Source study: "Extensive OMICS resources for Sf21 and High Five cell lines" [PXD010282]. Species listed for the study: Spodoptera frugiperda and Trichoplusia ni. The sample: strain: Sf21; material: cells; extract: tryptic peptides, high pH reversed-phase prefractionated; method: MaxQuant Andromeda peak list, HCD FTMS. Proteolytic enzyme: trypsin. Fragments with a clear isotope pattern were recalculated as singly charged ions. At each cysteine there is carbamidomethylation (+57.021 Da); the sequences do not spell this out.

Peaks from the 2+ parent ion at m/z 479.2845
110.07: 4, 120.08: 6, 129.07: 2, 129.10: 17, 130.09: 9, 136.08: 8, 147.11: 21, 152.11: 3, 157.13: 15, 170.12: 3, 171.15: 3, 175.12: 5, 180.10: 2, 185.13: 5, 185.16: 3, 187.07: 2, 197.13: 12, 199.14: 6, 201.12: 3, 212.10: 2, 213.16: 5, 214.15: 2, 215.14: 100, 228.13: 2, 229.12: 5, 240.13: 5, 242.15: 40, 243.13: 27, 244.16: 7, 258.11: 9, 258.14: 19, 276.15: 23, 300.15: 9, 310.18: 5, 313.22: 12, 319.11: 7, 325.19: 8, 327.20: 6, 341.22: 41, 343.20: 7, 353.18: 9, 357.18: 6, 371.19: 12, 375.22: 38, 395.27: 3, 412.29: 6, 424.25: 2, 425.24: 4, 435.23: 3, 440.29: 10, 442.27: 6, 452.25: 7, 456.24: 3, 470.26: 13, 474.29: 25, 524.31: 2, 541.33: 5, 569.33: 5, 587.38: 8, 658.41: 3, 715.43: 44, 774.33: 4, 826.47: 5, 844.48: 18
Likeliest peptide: LEGAIVVEK (very strong, 99%)
Formula: C43H76N10O14; Monoisotopic mass: 956.5542 Da; Precursor error: +0.2 ppm; Neutral mass: 956.554 Da
Assignments: internal-GA 129.07, y1-H2O 129.10, y1-NH3 130.09, y1 147.11, internal-AI-CO 157.13, internal-VV-CO 171.15, internal-AI 185.13, internal-IV-CO 185.16, internal-EG 187.07, internal-VV 199.14, internal-VE-CO 201.12, internal-IV 213.16, a2 215.14, internal-VE 229.12, internal-GAI 242.15, b2 243.13, internal-EGA 258.11, y2-H2O 258.14, y2 276.15, b3 300.15, internal-GAIV 341.22, a4 343.20, b4-H2O 353.18, b4 371.19, y3 375.22, y4 474.29, y5 587.38, y6 658.41, y7 715.43, y8-H2O 826.47, y8 844.48